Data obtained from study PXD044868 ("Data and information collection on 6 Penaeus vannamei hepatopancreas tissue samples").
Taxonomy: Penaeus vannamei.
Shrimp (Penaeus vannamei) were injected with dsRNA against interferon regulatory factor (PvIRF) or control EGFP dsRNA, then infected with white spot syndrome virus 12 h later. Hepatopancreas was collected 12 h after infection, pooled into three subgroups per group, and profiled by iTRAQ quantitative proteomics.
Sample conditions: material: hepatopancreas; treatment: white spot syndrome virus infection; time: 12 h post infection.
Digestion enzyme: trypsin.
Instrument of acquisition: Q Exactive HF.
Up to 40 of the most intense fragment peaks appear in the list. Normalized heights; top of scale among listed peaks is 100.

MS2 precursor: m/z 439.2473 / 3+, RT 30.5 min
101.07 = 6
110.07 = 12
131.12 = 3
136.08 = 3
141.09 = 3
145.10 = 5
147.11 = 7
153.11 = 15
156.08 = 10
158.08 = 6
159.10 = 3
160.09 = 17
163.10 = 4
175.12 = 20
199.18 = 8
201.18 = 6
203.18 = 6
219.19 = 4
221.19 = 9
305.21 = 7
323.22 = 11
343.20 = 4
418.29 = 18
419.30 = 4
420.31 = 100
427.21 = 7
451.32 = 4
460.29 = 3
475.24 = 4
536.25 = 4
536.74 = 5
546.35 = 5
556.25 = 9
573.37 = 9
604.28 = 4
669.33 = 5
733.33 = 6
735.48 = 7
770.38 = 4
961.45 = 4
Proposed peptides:
* (itraq8)-LQTLEHDR, firm, 99%
Modified residues: an iTRAQ 8-plex tag on the N-terminus
Formula: C49[13C]7H94N17[15N]O18
Precursor error: +0.2 ppm
Ion assignments: {"101.07": "Q immonium", "110.07": "H immonium", "175.12": "y1", "343.20": "int(QTL)", "418.29": "b1", "427.21": "y3", "546.35": "b2", "556.25": "y4", "669.33": "y5", "770.38": "y6"}